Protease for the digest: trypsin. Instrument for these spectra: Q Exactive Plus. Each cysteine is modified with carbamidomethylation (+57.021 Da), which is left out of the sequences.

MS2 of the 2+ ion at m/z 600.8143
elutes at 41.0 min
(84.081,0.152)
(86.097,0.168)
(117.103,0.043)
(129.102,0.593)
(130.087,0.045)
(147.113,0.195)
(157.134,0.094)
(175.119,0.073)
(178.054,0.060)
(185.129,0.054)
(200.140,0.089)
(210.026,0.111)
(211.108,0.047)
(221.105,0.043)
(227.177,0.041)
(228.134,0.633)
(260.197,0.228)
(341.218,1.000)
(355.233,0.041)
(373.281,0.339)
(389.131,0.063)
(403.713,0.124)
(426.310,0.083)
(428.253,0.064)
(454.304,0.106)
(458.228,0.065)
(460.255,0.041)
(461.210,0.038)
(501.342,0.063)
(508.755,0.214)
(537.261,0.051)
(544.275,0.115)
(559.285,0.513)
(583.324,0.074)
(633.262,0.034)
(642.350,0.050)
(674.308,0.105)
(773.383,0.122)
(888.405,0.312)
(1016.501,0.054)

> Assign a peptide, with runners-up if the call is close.
LAKDVDPTGER (firm, 99%)

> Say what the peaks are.
175.12: y_1; 559.29: y_5; 674.31: y_6; 773.38: y_7; 888.41: y_8; 1016.50: y_9; 508.76: y_9(2+); 544.28: y_10(2+); 185.13: b_2; 428.25: b_4; 642.35: b_6; 157.13: a_2; 458.23: internal-KDVD; 84.08: imm. K-17; 86.10: imm. L/I

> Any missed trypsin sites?
The missed-cleavage count is 1, with no cut after K3.

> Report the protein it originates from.
Phragmoplastin DRP1E (DRP1E, Q9FNX5), residues 201 to 211; it is shared, with other genes numbering 2.

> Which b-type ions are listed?
b2, b4 and b6.